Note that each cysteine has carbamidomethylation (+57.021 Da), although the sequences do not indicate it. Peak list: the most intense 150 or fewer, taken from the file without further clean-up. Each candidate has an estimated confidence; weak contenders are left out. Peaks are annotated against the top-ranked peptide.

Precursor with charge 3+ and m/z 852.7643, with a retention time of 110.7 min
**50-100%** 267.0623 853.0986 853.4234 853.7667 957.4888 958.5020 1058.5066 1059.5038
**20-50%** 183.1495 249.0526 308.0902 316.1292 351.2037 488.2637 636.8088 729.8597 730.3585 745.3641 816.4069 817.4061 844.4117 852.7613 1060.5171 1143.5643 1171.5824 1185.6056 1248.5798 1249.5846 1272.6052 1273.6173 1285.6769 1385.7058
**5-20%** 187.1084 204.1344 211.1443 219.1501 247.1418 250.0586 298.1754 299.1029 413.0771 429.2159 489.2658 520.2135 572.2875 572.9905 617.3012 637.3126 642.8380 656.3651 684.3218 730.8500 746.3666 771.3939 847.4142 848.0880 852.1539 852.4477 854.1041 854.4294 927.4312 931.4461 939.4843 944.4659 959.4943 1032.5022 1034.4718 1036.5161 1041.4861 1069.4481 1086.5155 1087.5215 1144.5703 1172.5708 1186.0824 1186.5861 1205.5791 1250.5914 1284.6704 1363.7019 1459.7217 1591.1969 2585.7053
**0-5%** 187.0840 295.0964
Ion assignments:
187.1084  b2
204.1344  y2
316.1292  internal WE
351.2037  y3
429.2159  internal IWE
488.2637  y4
489.2658  y4 isotope
572.2875  b10++
617.3012  y5
636.8088  b11++
637.3126  b11++ isotope
642.8380  y11++
745.3641  y6
746.3666  y6 isotope
816.4069  y7
817.4061  y7 isotope
844.4117  b8
852.7613  p+++
853.0986  p+++ isotope
927.4312  y8-NH3
939.4843  b9-H2O
944.4659  y8
957.4888  b9
1041.4861  y9-NH3
1058.5066  y9
1059.5038  y9 isotope
1143.5643  b10
1144.5703  b10 isotope
1171.5824  y10
1185.6056  y20++
1205.5791  b21++
1272.6052  b11
1273.6173  b11 isotope
1284.6704  y11
1385.7058  b12
Rank 1: SVDGKEDLIWELLNQAQEHFGK
Reliability: 99%
Mods: none
Formula: C114H174N30O37
Monoisotopic mass: 2555.2656 Da
Share of listed intensity explained: 54%

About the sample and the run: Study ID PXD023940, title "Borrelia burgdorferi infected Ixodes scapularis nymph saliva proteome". Recorded for this sample: organism: Ixodes scapularis; material: saliva. The enzyme used for digestion was trypsin. The experiment used Q Exactive as its mass spectrometer.